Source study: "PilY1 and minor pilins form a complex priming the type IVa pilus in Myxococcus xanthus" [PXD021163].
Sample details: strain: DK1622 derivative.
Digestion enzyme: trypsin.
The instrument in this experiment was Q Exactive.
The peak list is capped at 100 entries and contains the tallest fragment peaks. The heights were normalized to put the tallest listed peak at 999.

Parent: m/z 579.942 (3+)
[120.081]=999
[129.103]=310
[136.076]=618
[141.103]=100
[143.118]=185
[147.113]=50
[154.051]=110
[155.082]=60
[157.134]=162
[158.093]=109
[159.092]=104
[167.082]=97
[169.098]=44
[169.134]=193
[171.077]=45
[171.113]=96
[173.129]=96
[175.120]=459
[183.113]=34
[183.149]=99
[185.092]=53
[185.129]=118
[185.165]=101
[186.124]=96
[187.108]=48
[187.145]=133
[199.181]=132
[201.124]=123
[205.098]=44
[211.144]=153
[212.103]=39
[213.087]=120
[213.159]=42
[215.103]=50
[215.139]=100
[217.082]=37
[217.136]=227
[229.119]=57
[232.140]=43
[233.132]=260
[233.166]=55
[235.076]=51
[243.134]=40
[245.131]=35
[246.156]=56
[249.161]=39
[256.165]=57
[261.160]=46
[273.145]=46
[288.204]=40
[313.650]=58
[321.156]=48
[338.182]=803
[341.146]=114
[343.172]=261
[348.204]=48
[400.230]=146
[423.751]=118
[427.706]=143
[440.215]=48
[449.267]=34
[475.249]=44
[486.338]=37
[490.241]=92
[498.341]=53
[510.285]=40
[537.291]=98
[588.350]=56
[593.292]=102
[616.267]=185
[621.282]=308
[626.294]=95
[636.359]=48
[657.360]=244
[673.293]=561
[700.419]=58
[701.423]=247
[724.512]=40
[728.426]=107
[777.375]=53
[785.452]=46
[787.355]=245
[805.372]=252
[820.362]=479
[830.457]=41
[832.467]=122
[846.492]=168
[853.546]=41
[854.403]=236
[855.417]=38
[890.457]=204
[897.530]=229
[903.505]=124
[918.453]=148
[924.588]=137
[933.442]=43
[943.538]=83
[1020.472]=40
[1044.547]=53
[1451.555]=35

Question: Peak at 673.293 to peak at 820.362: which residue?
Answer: That is a gap of 147.069, so it matches phenylalanine (F) (residue mass 147.068).

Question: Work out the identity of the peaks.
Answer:
y1 175.12
y2 338.18
y4 616.27
y5 673.29
y6 820.36
y7 933.44
y8 1020.47
b3 343.17
b4 490.24
b5 621.28
b7 805.37
b8 918.45
y1-17 158.09
y2-17 321.16
b7-18 787.36
a7 777.38
a8 890.46
internal PS-18 167.08
internal SI-28 173.13
internal SI-18 183.11
internal PS 185.09
internal SI 201.12
internal FG 205.10
internal IF-28 233.17
internal IF 261.16
F immonium 120.08
Y immonium 136.08

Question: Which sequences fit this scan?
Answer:
- ARN[Deamidated]FMPSIFGYDYR, probable

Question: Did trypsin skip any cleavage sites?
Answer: 1, on the C-terminal side of R2.

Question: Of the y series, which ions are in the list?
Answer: y1, y2, y4, y5, y6, y7 and y8.

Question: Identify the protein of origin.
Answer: Aminotransferase, class V (MXAN_5155, Q1D215), residues 312 to 325.